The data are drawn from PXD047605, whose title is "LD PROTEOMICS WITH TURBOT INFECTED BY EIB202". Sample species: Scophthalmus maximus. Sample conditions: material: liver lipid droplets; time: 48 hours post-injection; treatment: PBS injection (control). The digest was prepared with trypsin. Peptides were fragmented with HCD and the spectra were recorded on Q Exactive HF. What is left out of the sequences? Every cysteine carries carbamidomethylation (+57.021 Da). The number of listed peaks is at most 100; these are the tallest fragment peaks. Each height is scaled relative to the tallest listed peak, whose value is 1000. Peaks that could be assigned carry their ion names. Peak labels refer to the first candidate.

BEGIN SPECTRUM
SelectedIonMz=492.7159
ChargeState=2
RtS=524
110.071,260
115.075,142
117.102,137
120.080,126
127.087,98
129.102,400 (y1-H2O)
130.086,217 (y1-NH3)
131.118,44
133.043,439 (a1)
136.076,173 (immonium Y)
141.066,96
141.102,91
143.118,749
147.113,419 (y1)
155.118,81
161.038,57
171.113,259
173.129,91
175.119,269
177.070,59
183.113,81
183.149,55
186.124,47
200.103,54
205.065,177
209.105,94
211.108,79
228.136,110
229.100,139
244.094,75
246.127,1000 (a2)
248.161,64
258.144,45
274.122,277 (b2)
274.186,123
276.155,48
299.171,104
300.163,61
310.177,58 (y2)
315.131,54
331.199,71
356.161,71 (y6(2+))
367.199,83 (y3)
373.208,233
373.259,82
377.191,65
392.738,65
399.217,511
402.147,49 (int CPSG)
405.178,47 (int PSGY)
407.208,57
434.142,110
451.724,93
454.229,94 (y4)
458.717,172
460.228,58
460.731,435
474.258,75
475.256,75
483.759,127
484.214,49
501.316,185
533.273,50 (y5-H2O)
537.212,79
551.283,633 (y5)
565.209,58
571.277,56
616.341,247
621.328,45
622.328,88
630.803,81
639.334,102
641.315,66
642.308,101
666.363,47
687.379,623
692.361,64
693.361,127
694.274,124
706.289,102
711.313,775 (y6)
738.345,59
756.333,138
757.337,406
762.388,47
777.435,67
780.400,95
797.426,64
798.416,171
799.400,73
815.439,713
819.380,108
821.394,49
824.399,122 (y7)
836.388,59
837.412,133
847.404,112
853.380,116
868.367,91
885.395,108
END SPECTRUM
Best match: CLCPSGYK (99%)
Modifications: only the fixed ones | Monoisotopic mass: 983.4205 Da | Error: -3.3 ppm | Bonds covered: 7 of 7 | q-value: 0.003 | Observed mass: 983.417 Da